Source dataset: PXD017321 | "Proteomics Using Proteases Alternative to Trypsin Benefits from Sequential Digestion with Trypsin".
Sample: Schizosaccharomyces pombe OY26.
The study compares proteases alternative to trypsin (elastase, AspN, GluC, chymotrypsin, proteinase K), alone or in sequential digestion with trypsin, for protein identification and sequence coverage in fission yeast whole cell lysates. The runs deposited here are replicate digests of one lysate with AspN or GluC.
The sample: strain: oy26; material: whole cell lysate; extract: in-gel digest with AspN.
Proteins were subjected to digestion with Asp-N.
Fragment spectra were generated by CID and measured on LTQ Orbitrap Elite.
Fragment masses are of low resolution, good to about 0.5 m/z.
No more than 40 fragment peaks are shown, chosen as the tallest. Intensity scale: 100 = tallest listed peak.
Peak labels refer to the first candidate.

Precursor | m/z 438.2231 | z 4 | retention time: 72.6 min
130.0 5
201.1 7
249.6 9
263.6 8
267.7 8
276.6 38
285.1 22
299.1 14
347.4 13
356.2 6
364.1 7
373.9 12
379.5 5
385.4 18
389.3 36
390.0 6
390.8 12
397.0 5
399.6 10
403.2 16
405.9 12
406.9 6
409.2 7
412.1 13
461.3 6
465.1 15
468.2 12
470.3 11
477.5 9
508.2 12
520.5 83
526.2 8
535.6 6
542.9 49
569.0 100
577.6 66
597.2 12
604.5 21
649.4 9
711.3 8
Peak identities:
649.4 → y6
389.3 → y7++ +K
520.5 → y9++ +YV
577.6 → y10++ +N
385.4 → y10+++
409.2 → y11+++ +A
526.2 → b4
263.6 → b4++
597.2 → b5 +A
299.1 → b5++
711.3 → b6 +N
356.2 → b6++
508.2 → b4-H2O
347.4 → y9+++ or b6-H2O++
Suggested sequence: DHSWANYVKVNKAFA (highly likely, 90%)
Modifications: none | Formula: C81H116N22O22 | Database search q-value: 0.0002 | Species: Schizosaccharomyces pombe | Neutral mass: 1748.863 Da | Order taken from the database: D1-W4, Y7-V8, V10-A15